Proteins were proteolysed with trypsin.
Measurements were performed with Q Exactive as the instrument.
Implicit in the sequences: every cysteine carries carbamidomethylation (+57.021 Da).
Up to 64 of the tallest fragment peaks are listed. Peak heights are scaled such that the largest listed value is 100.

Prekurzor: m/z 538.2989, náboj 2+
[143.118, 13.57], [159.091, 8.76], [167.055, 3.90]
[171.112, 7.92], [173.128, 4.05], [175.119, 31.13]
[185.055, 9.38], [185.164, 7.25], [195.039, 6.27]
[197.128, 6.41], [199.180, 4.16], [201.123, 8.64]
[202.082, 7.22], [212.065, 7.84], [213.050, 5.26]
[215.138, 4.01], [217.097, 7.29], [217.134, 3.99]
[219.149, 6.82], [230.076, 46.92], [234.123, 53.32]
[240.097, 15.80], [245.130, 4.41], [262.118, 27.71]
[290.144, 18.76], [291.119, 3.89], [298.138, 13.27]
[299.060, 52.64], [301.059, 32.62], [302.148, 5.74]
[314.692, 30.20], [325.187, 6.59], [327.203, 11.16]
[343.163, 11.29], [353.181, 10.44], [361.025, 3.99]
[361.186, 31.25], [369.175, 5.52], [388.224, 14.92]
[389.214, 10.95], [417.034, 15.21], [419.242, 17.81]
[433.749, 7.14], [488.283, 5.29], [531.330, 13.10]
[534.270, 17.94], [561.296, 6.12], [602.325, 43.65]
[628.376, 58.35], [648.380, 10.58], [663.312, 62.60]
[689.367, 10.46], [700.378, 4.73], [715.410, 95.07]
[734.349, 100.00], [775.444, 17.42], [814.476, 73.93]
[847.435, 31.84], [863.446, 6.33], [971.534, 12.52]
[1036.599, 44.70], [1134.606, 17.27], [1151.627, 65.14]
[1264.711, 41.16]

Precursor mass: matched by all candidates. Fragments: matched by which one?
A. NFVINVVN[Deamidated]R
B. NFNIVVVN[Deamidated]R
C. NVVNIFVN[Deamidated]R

NFVINVVN[Deamidated]R, candidate A.

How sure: 99%
Peak annotations: {"y1": 175.119, "a2": 234.123, "b2": 262.118, "y2": 290.144, "internal VIN": 327.203, "b3": 361.186, "y3": 389.214, "y4": 488.283, "y5": 602.325, "y6": 715.410, "y7": 814.476}